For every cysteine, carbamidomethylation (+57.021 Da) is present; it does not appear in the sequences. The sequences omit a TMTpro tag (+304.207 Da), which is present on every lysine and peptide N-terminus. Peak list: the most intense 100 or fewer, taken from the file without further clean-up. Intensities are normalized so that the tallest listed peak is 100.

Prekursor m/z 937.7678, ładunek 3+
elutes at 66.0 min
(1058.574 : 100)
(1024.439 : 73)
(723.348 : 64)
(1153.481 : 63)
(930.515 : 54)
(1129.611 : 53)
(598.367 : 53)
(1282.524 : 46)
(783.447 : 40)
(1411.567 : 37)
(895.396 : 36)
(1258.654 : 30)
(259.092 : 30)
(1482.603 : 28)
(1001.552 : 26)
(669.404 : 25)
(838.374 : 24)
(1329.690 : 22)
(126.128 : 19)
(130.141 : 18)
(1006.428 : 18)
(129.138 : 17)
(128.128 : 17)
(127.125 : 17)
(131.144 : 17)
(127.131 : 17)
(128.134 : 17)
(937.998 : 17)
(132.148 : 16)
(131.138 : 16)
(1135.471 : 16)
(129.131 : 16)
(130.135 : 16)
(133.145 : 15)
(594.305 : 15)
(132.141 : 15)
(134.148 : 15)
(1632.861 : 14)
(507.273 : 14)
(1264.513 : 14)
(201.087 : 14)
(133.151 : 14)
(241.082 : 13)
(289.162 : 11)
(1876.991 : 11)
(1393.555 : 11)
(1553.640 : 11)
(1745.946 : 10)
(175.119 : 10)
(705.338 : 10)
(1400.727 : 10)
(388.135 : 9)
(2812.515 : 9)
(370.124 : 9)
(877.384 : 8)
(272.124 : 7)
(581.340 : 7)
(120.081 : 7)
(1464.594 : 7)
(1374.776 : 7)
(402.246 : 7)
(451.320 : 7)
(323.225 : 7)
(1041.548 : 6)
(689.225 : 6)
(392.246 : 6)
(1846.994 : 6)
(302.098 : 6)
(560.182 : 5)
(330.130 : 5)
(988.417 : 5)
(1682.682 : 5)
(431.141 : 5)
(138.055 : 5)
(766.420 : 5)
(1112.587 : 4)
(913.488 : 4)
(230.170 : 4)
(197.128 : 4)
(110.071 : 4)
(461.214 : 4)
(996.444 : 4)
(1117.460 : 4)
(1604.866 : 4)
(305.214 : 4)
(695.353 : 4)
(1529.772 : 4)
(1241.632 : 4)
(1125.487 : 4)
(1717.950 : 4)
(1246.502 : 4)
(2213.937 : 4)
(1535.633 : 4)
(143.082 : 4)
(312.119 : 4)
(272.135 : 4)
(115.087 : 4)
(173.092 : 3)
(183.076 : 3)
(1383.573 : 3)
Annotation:
- 115.087: int(AA-CO)
- 120.081: F immonium
- 126.128: reporter
- 127.125: reporter
- 127.131: reporter
- 128.128: reporter
- 128.134: reporter
- 129.131: reporter
- 129.138: reporter
- 130.135: reporter
- 130.141: reporter
- 131.138: reporter
- 131.144: reporter
- 132.141: reporter
- 132.148: reporter
- 133.145: reporter
- 133.151: reporter
- 134.148: reporter
- 143.082: int(AA)
- 173.092: int(EA-CO)
- 175.119: y1
- 183.076: int(EA-H2O)
- 197.128: int(PV)
- 201.087: int(EA)
- 241.082: int(EE-H2O)
- 259.092: int(EE)
- 272.124: int(EAA)
- 272.135: y2-NH3
- 289.162: y2
- 302.098: int(EN(deam)G)
- 305.214: cleaved tag
- 312.119: int(EEA-H2O)
- 330.130: int(EEA)
- 370.124: int(EEE-H2O)
- 388.135: int(EEE)
- 392.246: b1
- 402.246: y3
- 431.141: int(EN(deam)GE)
- 507.273: b2
- 581.340: y5-NH3
- 594.305: b3
- 598.367: y5
- 669.404: y6
- 695.353: a4
- 705.338: b4-H2O
- 723.348: b4
- 766.420: y7-NH3
- 783.447: y7
- 838.374: b5
- 877.384: b6-H2O
- 895.396: b6
- 913.488: y8-NH3
- 930.515: y8
- 996.444: a7
- 1001.552: y9
- 1006.428: b7-H2O
- 1024.439: b7
- 1041.548: y10-NH3
- 1058.574: y10
- 1112.587: y11-NH3
- 1125.487: a8
- 1129.611: y11
- 1135.471: b8-H2O
- 1153.481: b8
- 1241.632: y12-NH3
- 1258.654: y12
- 1264.513: b9-H2O
- 1282.524: b9
- 1329.690: y13
- 1383.573: a10
- 1393.555: b10-H2O
- 1400.727: y14
- 1411.567: b10
- 1464.594: b11-H2O
- 1482.603: b11
- 1529.772: y15
- 1535.633: b12-H2O
- 1553.640: b12
- 1682.682: b13
- 2213.937: b19
Rank 1: SDSEN(deam)GEEEEAAEAGAFNAPVINR
ID confidence: firm, 99%
Lower-ranked matches: none
Modified residues: deamidation on N5 | Monoisotopic mass: 2810.2803 Da | Precursor mass error: +0.4 ppm | Backbone bonds with an ion: 22 of 23 | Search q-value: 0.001 | Species: Rattus norvegicus | Order not shown by the fragments: P20-V21

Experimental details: Source organism: Rattus norvegicus. Peptides were generated by digestion with trypsin. Data acquired on Q Exactive HF.